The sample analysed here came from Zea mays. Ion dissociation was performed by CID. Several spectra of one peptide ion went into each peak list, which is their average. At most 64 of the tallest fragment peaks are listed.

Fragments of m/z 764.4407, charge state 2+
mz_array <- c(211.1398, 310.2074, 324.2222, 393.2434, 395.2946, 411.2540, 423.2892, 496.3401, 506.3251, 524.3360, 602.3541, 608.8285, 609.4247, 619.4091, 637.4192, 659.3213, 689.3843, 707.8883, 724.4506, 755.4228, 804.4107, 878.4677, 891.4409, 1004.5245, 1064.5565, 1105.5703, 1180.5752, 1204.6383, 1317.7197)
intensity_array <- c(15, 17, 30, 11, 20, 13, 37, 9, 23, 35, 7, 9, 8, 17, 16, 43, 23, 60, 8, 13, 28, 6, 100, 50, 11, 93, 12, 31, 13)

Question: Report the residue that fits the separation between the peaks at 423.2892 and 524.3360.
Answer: That is a gap of 101.0468, so it matches threonine (T) (residue mass 101.0477).

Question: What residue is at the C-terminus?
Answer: Arginine, symbol R.

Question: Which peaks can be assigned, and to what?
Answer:
y5	602.3541
y6	689.3843
y7	804.4107
y8	891.4409
y9	1004.5245
y10	1105.5703
y11	1204.6383
y12	1317.7197
y13++	707.8883
b2	211.1398
b3	324.2222
b4	423.2892
b5	524.3360
b6	637.4192
b7	724.4506
b5-H2O	506.3251
b6-H2O	619.4091
a4	395.2946
a5	496.3401
a6	609.4247
precursor-H2O++	755.4228
int. PLV	310.2074
int. PLVT	411.2540

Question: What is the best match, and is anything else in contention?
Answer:
1. LPLVTISDSSNLLR (0.99)